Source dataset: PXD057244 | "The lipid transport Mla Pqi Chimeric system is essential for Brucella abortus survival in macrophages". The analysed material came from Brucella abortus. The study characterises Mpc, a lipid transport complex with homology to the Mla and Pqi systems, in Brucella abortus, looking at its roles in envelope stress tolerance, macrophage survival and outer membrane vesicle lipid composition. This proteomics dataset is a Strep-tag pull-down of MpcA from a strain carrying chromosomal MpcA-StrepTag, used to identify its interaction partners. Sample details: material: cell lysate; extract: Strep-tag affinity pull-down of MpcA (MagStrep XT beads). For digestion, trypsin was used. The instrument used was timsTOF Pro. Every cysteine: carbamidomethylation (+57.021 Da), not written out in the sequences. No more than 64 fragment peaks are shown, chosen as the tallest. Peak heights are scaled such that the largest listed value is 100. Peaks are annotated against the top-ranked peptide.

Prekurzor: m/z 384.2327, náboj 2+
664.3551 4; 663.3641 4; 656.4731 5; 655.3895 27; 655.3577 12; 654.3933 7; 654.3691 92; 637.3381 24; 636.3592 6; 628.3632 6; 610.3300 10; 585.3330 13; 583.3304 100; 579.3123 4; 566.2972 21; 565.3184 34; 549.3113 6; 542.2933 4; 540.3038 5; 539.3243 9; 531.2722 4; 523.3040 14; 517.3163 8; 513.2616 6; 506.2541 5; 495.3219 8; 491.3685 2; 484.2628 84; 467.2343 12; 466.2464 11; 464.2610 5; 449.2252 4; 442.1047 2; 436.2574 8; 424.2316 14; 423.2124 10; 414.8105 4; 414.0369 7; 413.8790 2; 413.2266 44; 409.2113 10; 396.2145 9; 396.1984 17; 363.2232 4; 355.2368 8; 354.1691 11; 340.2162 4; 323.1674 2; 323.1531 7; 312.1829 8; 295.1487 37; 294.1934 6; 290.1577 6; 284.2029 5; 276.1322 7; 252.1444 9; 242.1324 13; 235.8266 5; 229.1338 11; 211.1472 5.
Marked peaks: y2 at 312.1829, y3 at 413.2266, y4 at 484.2628, y5 at 583.3304, y6 at 654.3691, b4 at 355.2368, y2-NH3 at 295.1487, y3-NH3 at 396.1984, y4-H2O at 466.2464, y4-NH3 at 467.2343, y5-H2O at 565.3184, y5-NH3 at 566.2972, y6-H2O at 636.3592, y6-NH3 at 637.3381
Sequence: IAVATHR, probability 99%
Mods: none; Precursor mass error: +7.6 ppm; Matched intensity: 60%; Organism: Brucella abortus